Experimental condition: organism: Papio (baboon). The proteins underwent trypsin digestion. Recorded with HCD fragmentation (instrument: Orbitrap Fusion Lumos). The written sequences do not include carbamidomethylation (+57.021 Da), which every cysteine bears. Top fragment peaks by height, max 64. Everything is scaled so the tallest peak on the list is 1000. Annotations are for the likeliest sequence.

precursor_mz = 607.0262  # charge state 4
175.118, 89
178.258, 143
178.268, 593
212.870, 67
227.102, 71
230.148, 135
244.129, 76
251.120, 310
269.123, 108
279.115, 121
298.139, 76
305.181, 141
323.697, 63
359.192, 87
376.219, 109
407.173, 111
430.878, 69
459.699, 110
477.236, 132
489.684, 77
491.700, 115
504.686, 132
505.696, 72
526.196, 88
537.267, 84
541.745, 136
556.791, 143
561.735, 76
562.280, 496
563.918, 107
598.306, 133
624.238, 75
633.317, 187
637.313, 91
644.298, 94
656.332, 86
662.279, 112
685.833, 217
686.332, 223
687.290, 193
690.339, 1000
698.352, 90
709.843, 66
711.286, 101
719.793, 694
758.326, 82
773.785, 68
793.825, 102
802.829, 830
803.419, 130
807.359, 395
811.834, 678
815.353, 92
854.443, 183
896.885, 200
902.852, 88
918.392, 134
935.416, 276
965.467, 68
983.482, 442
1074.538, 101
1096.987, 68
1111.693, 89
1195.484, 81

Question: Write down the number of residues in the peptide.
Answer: Length: 26 residues.

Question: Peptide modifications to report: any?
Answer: None to report.

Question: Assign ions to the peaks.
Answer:
  305.181 y3 +ASK
  376.219 y4 +A
  562.280 y6 +GE
  633.317 y7 +A
  690.339 y8 +G
  803.419 y9 +L
  244.129 b2 +KD
  687.290 b7
  758.326 b8 +A
  815.353 b9 +G
  1195.484 b13
  662.279 b14++ +Q
  719.793 b15++ +D
  811.834 b17++ +PS
  896.885 b19++ +LG
  359.192 y4-NH3
  227.102 b2-NH3
  711.286 b15-NH3++
  802.829 b17-H2O++

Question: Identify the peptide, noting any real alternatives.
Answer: KDEGEGAAGAGDHQDPSLGAGEAASK, probability 99%

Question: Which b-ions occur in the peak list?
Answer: b2, b7, b8, b9, b13, b14, b15, b17 and b19.